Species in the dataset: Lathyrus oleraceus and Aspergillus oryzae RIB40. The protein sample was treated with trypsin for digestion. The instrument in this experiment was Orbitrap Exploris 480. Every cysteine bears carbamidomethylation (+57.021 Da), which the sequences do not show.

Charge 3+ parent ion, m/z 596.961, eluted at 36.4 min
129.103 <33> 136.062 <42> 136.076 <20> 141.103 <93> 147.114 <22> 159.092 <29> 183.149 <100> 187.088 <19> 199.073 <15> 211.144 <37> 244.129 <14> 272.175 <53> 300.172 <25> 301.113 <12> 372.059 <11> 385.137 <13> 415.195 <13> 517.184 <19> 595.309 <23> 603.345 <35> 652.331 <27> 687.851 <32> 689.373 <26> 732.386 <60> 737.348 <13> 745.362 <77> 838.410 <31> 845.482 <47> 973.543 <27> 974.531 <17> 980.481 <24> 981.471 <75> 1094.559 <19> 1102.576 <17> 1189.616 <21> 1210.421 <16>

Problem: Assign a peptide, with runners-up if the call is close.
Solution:
#1 LWDANSEQIEAEQKK, probability 99%

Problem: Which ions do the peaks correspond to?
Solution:
y_13²⁺: 745.362
y_6: 732.386
a_2: 272.175
y_7: 845.482
y_5: 603.345
y_1-H2O: 129.103
y_12²⁺: 687.851
y_14²⁺: 838.410
Imm-W: 159.092
y_8: 973.543
y_11²⁺: 652.331
b_2: 300.172
y_10²⁺: 595.309
y_1: 147.114
y_10: 1189.616
y_9: 1102.576
b_3: 415.195
int(DAN): 301.113

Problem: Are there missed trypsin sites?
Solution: Missed cleavages: 1; C-terminal to K14.

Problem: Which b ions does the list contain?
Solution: b2 and b3.

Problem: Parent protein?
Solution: DNA, SC005 (AO090005000386, Q2USK9, Aspergillus oryzae), residues 255 to 269.

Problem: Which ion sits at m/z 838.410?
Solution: m/z 838.410 is identified as y_14²⁺, representing the last 14 residues (WDANSEQIEAEQKK), charge 2+.